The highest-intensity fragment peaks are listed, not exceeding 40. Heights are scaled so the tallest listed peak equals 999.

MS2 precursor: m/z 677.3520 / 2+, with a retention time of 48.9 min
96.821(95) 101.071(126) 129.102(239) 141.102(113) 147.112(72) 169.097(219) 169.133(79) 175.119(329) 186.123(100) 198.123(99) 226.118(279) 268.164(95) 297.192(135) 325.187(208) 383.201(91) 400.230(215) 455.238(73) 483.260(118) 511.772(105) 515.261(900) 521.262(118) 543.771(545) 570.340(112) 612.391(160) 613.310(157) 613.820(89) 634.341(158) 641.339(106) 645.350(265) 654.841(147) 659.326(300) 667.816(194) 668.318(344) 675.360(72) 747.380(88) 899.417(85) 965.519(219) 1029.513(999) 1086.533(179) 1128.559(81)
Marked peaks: 101.071 = a1, 141.102 = PA-CO internal, 169.097 = PA internal, 175.119 = y1, 198.123 = a2, 226.118 = b2, 268.164 = VPA internal, 297.192 = a3, 325.187 = b3, 383.201 = y4-NH3, 400.230 = y4, 483.260 = y10-CH4SO²⁺, 515.261 = y10²⁺, 645.350 = p-CH4SO²⁺, 675.360 = y6, 965.519 = y10-CH4SO, 1029.513 = y10
Ranked matches:
1. [+57.0215]-APVPAADM[+15.9949]KPGAR, probability 0.70
Neutral mass: 1352.689 Da

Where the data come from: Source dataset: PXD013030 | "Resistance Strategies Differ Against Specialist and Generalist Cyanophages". Sample conditions: organism: Synechococcus; treatment: uninfected. Proteins were digested with trypsin. Fragmentation by HCD; spectra measured on Q Exactive.